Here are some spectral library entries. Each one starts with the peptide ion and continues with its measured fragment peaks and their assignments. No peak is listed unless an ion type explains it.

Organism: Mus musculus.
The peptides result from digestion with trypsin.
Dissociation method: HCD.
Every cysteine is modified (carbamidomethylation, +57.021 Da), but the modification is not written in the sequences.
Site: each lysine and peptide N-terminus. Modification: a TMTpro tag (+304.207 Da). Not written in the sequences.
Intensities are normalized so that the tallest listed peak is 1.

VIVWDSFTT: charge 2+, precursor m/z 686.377
120.066 ... 0.06 = y1 | 120.081 ... 0.74 = immonium F | 159.092 ... 0.30 = immonium W | 203.103 ... 0.19 = y2-18 | 221.113 ... 0.16 = y2 | 221.128 ... 0.04 = internal-FT-28 | 249.124 ... 0.08 = internal-FT | 302.114 ... 0.12 = internal-WD | 336.156 ... 0.04 = internal-SFT | 350.171 ... 0.07 = y3-18
371.135 ... 0.10 = internal-WDS-18 | 376.288 ... 0.05 = a1 | 389.146 ... 0.03 = internal-WDS | 401.182 ... 0.05 = internal-VWD | 404.283 ... 0.24 = b1 | 437.203 ... 0.04 = y4-18 | 517.367 ... 0.44 = b2 | 588.441 ... 0.03 = a3 | 616.435 ... 1.00 = b3 | 677.373 ... 0.06 = parent-18(2+)
774.521 ... 0.04 = a4 | 802.515 ... 0.17 = b4 | 917.542 ... 0.40 = b5 | 976.579 ... 0.03 = a6 | 986.563 ... 0.43 = b6-18 | 1004.574 ... 0.39 = b6 | 1123.649 ... 0.06 = a7 | 1133.632 ... 0.10 = b7-18 | 1151.643 ... 0.07 = b7
Reliability: secure

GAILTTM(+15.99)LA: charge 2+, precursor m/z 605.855
203.139 ... 0.17 = y2 | 231.080 ... 0.10 = internal-TM(+15.99)-18 | 233.132 ... 0.18 = internal-M(+15.99)L-28 | 249.091 ... 0.14 = internal-TM(+15.99) | 261.127 ... 0.10 = internal-M(+15.99)L | 350.175 ... 0.09 = y3 | 362.175 ... 0.04 = internal-TM(+15.99)L | 433.274 ... 0.23 = b2 | 518.364 ... 0.06 = a3 | 546.357 ... 1.00 = b3
573.858 ... 0.16 = parent-64(2+) | 659.441 ... 0.84 = b4 | 742.480 ... 0.22 = b5-18 | 760.490 ... 0.47 = b5 | 843.527 ... 0.43 = b6-18 | 861.539 ... 0.18 = b6 | 944.577 ... 0.04 = b7-64 | 990.564 ... 0.10 = b7-18 | 1008.574 ... 0.19 = b7
Reliability: secure

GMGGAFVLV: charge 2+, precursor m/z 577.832
120.081 ... 0.63 = immonium F | 213.160 ... 0.03 = y2-18 | 219.149 ... 0.02 = internal-FV-28 | 231.170 ... 0.18 = y2 | 247.144 ... 0.01 = internal-FV | 362.236 ... 0.01 = b1 | 493.277 ... 0.02 = b2 | 550.299 ... 0.01 = b3 | 607.320 ... 0.11 = b4 | 650.362 ... 0.04 = a5
678.355 ... 0.74 = b5 | 797.431 ... 0.10 = a6 | 825.423 ... 1.00 = b6 | 896.500 ... 0.06 = a7 | 924.492 ... 0.41 = b7 | 1037.578 ... 0.01 = b8
Reliability: secure

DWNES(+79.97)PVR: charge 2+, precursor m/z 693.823
175.119 ... 0.07 = y1 | 371.240 ... 0.11 = y3 | 420.241 ... 0.05 = b1 | 440.261 ... 0.02 = y4-98 | 644.832 ... 1.00 = parent-98(2+) | 684.815 ... 0.02 = parent-18(2+) | 720.364 ... 0.02 = b3 | 849.405 ... 0.02 = b4 | 869.426 ... 0.06 = y7-98 | 918.428 ... 0.09 = b5-98
967.402 ... 0.02 = y7 | 1114.548 ... 0.01 = b7-98
Reliability: secure

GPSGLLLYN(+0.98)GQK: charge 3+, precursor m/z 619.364
136.076 ... 0.29 = immonium Y | 199.181 ... 0.03 = internal-LL-28 | 227.175 ... 0.04 = internal-LL | 251.103 ... 0.02 = internal-YN(+0.98)-28 | 279.098 ... 0.05 = internal-YN(+0.98) | 305.214 ... 0.05 = tag ion | 362.236 ... 0.04 = b1 | 392.181 ... 0.03 = internal-LYN(+0.98) | 451.321 ... 0.41 = y1 | 546.322 ... 0.03 = b3
562.354 ... 0.04 = y2-17 | 579.379 ... 0.08 = y2 | 603.343 ... 0.41 = b4 | 636.401 ... 0.40 = y3 | 688.433 ... 0.08 = a5 | 716.427 ... 1.00 = b5 | 733.417 ... 0.04 = y4-18 | 734.402 ... 0.06 = y4-17 | 751.428 ... 0.41 = y4 | 801.516 ... 0.04 = a6
829.511 ... 0.81 = b6 | 897.470 ... 0.03 = y5-17 | 914.491 ... 0.29 = y5 | 942.595 ... 0.24 = b7 | 1027.575 ... 0.06 = y6
Reliability: secure